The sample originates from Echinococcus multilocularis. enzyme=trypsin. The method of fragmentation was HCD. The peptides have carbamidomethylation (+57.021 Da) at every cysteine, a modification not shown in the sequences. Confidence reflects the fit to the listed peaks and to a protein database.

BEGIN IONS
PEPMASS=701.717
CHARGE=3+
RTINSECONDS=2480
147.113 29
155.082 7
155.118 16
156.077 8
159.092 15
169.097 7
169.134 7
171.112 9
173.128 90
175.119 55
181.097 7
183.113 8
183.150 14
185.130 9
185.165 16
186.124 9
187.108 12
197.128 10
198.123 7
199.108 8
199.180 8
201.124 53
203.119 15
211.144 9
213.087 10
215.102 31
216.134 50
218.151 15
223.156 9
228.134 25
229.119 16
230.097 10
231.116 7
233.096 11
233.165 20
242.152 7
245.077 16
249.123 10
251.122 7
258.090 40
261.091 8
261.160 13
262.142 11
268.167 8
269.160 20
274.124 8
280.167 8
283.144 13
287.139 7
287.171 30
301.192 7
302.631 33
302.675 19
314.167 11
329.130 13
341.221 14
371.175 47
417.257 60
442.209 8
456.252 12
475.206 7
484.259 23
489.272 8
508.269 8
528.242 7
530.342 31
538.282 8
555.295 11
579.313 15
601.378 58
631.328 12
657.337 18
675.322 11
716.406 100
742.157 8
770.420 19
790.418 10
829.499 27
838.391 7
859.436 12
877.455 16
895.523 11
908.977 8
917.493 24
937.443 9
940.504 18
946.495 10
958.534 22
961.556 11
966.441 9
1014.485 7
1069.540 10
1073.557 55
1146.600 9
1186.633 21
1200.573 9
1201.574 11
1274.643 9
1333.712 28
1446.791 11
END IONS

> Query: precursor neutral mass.
A neutral mass of 2102.129 Da follows from (m/z − 1.00728) × 3.

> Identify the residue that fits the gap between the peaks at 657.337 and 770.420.
The residue mass of leucine or isoleucine (L/I) is 113.084, which matches the gap of 113.083.

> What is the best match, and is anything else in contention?
  SKAPCILFIDEIDAIGGKR | 99%

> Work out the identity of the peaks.
175.119 (y(1)); 198.123 (b(2)-H2O); 199.108 (b(2)-NH3); 216.134 (b(2)); 228.134 (int IGG); 269.160 (b(3)-H2O); 287.171 (b(3)); 301.192 (y(6)(2+)); 329.130 (int APC); 371.175 (int PCI); 417.257 (y(4)); 442.209 (int APCI); 484.259 (int PCIL); 489.272 (int LFID); 530.342 (y(5)); 601.378 (y(6)); 631.328 (int PCILF); 657.337 (b(6)); 716.406 (y(7)); 770.420 (b(7)); 829.499 (y(8)); 908.977 (y(16)(2+)); 917.493 (b(8)); 958.534 (y(9)); 1073.557 (y(10)); 1186.633 (y(11)); 1274.643 (b(11)); 1333.712 (y(12)); 1446.791 (y(13))

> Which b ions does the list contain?
b2, b3, b6, b7, b8 and b11.

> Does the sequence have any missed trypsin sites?
Count: 2. Location: after K2 and K18.